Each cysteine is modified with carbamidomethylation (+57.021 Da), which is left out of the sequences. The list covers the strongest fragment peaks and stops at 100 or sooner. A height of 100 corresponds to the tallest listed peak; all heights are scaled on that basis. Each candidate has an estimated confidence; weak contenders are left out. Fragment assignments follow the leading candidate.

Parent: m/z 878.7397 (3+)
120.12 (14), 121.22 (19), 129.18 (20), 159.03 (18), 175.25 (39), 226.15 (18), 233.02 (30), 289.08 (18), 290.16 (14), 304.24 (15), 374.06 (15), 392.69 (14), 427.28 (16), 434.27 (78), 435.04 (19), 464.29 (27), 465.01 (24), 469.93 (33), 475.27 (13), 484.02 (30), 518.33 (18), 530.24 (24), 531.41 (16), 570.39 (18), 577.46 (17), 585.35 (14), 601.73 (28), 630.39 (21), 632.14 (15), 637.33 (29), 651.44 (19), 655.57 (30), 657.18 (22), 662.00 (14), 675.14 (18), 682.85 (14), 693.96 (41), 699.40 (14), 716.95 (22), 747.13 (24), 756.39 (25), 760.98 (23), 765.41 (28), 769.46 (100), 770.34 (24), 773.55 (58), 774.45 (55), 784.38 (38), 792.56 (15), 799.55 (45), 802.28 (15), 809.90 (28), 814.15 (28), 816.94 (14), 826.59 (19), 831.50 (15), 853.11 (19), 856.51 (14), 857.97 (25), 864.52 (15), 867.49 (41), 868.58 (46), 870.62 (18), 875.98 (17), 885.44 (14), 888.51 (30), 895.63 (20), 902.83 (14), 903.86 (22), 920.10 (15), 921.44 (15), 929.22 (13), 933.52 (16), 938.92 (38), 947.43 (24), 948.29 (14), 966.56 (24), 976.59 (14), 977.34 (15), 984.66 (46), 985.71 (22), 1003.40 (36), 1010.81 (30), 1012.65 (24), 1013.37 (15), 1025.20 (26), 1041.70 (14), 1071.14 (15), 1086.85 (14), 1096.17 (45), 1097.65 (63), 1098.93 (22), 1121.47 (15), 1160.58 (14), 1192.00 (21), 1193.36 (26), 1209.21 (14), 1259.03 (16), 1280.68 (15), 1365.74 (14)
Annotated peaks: 175.25 is y1, 304.24 is y2, 464.29 is y3, 577.46 is y4, 773.55 is y6, 888.51 is y7, 1003.40 is y8, 769.46 is y12^2, 637.33 is b6, 784.38 is b7, 885.44 is b8, 984.66 is b9, 1097.65 is b10, 867.49 is b8-18, 966.56 is b9-18, 120.12 is F immonium, 985.71 is b9+i
Top candidate: HLVDDGFTVLPYCNDDPVICER - 99%
PTMs: only the fixed ones; Calculated mass: 2633.1890 Da; Precursor mass error: +3.1 ppm; Share of listed intensity explained: 25%; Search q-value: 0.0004; Source protein: Multifunctional fusion protein (thiG, A0A2N9AY95); Residues: 137-158; Observed mass: 2633.197 Da

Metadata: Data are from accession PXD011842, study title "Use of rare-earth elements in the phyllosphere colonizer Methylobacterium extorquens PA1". In terms of species, the sample is from Methylorubrum extorquens PA1. Recorded for this sample: strain: PA1; material: bacterial cells. The peptides come from proteins digested with trypsin. Fragmentation: HCD; instrument: Orbitrap Fusion. MS2 resolution: low (0.5 m/z tolerance).